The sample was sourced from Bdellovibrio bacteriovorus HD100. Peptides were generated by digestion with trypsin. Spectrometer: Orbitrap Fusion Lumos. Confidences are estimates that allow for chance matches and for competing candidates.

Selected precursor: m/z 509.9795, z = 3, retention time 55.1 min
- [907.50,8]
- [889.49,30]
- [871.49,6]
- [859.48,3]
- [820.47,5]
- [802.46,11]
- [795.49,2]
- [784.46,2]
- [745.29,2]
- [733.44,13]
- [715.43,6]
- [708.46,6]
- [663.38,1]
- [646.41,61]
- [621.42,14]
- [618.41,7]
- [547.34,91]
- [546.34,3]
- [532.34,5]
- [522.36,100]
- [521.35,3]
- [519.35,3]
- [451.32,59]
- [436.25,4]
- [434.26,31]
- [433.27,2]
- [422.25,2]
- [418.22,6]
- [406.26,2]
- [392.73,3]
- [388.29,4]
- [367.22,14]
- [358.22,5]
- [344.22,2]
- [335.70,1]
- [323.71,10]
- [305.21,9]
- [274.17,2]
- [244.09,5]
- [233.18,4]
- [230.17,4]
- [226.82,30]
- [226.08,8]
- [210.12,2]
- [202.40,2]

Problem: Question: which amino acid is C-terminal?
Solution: Lysine (K).

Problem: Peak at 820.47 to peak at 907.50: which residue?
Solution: For a gap of 87.03, the match is serine (S), with residue mass 87.03.

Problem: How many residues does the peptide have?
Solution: 9 amino acid residues.

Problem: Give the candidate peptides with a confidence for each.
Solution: (tmtpro)-ELVSSSVAK(tmtpro) (prob. 99%)

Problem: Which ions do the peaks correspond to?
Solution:
305.21  whole tag
406.26  a1
434.26  b1
451.32  y1
519.35  a2
522.36  y2
547.34  b2
618.41  a3
621.42  y3
646.41  b3
708.46  y4
715.43  b4-H2O
733.44  b4
795.49  y5
802.46  b5-H2O
820.47  b5
889.49  b6-H2O
907.50  b6

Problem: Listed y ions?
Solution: y1, y2, y3, y4 and y5.

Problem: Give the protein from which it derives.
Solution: Cation:proton antiporter (Bd2084, Q6MLC8), residues 570 to 578.

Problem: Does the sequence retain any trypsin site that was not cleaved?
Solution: None.

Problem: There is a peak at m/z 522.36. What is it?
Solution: That peak, m/z 522.36, is y2: the last 2 residues (AK), charge 1+.